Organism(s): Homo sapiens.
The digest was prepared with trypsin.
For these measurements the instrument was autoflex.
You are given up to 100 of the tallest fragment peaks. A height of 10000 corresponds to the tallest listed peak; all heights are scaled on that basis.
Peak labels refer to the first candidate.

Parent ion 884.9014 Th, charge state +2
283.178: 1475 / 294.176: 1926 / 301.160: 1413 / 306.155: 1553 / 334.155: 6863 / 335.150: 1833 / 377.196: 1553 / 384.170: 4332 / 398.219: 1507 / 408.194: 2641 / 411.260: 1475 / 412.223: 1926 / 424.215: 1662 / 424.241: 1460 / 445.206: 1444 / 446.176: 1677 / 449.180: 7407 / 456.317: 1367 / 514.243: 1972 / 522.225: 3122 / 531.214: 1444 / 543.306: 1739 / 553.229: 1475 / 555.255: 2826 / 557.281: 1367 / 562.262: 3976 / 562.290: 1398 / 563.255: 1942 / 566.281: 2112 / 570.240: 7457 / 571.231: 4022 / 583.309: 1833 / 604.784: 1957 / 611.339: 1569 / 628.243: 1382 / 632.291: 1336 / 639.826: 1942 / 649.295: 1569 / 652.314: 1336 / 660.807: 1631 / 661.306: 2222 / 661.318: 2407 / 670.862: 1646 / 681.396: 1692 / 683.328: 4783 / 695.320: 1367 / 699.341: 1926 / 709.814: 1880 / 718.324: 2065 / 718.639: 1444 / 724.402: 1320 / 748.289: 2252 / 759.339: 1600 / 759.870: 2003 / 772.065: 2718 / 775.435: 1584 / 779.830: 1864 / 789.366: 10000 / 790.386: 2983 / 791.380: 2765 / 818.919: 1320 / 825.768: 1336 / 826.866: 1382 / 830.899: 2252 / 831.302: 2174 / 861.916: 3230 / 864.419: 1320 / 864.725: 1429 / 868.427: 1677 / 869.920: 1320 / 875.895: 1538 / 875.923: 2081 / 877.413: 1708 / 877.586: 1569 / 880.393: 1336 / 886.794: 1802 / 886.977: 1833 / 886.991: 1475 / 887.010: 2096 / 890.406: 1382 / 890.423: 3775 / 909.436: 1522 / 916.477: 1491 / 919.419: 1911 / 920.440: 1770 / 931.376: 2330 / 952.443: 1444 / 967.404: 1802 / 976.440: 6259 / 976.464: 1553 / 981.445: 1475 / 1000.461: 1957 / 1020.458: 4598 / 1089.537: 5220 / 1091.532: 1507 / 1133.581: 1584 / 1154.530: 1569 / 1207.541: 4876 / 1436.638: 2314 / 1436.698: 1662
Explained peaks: 789.366 -> y6, 449.180 -> b3, 334.155 -> b2, 1207.541 -> y10, 562.262 -> b4, 890.423 -> y7, 555.255 -> y4, 408.194 -> y3, 661.306 -> y11(2+) isotope, 718.324 -> y12(2+), 709.814 -> y12-17(2+), 660.807 -> y11(2+), 649.295 -> b5, 306.155 -> a2, 875.895 -> p-18(2+), 652.314 -> y11-17(2+)
Leading candidate: FWDLSTETPHFTC(cam)K (prob. 99%)
Elemental formula: C81H113N19O24S; Calculated mass: 1767.7927 Da; Precursor mass error: -2.5 ppm; Matched intensity: 25%; Bond coverage: 8 of 13; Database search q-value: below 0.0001; From protein: Notchless protein homolog 1 (NLE1, Q9NVX2); Species: Homo sapiens